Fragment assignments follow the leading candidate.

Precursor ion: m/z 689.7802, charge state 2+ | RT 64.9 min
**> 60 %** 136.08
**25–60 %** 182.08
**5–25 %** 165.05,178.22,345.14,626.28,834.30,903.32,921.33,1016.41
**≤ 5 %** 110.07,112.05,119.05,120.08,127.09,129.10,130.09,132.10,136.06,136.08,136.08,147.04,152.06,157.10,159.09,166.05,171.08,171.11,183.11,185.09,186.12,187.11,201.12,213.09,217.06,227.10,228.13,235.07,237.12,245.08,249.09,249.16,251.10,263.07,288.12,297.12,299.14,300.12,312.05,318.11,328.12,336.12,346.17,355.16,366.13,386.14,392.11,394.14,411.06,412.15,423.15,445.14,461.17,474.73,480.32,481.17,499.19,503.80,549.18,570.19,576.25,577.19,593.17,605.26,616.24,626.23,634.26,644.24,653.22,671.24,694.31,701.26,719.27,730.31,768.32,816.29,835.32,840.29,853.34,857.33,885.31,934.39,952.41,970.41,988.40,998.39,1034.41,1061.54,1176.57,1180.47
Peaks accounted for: 136.08 immonium Y, 182.08 y1, 183.11 SL-H2O internal, 201.12 SL internal, 217.06 M[Oxidation]S-H2O internal, 235.07 M[Oxidation]S internal, 237.12 a2, 249.09 TM[Oxidation] internal, 251.10 SY internal, 318.11 TM[Oxidation]S-H2O internal, 336.12 TM[Oxidation]S internal, 345.14 y2, 394.14 b3-H2O, 412.15 b3, 423.15 SYGD internal, 481.17 b4-H2O, 499.19 b4, 644.24 b5-H2O, 701.26 b6-H2O, 719.27 b6, 816.29 b7-H2O, 834.30 b7, 857.33 b8-CH4SO, 903.32 b8-H2O, 921.33 b8, 970.41 b9-CH4SO, 1016.41 b9-H2O, 1034.41 b9
Candidate peptides:
1) YTM[Oxidation]SYGDSLYY, very strong, 99%
Theoretical neutral mass: 1377.5435 Da; Error: +1.7 ppm; Source protein: RNA-binding protein 4 (RBM4, Q9BWF3); Location: 201-211; Neutral mass: 1377.546 Da

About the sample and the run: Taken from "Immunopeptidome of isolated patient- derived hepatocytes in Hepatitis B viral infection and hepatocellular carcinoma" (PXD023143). Material from Homo sapiens was analysed. Recorded for this sample: extract: HLA-I bound peptides (immunoprecipitation). Digestion protocol: none (no protease). Instrument: Orbitrap Fusion Lumos, HCD.